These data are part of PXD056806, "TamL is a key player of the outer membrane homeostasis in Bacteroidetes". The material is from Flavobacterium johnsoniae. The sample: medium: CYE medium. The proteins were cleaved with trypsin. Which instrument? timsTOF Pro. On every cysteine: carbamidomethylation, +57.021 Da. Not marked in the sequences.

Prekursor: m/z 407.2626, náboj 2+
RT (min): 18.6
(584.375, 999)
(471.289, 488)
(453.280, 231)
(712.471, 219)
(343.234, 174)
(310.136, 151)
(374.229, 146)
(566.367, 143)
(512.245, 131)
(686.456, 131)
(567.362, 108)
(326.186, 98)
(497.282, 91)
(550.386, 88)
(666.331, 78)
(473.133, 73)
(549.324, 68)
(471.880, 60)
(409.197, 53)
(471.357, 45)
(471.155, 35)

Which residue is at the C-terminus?
Lysine (K).

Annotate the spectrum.
b3 343.23
y4-H2O 453.28
y4 471.29
y5 584.38
y6 712.47

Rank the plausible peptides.
TKIPNLK [confident]